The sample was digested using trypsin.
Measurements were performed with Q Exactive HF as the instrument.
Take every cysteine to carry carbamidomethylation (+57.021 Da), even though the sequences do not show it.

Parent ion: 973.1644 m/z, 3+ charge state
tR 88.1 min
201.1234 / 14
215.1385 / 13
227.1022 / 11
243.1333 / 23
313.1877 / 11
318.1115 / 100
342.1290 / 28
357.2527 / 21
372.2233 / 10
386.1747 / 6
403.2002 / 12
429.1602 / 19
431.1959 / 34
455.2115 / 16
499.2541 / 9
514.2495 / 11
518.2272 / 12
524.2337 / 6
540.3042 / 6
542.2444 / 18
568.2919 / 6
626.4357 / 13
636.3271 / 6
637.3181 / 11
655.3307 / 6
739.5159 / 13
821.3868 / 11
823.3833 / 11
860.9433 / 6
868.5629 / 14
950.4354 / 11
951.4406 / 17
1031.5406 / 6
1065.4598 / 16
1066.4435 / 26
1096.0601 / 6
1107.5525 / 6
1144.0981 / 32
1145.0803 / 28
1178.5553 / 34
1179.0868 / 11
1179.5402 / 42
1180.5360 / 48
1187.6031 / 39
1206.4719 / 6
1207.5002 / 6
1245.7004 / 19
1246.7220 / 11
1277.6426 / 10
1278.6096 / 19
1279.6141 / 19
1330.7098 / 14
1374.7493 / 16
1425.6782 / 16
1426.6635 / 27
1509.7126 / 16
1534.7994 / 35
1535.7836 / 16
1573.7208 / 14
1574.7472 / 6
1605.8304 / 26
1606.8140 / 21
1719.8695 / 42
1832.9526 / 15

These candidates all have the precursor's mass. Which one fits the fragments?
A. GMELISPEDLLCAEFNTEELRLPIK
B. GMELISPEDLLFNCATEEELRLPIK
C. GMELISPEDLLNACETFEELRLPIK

C fits best.

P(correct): 0.99
Interpreted peaks:
318.11	b3
342.13	PED internal
357.25	y3
403.20	a4
429.16	SPED internal
431.20	b4
455.21	PEDL internal
626.44	y5
739.52	y6
868.56	y7
1144.10	y19^2
1179.09	y20-NH3^2
1187.60	y20^2
1245.70	y10
1374.75	y11
1534.80	y12
1605.83	y13
1719.87	y14
1832.95	y15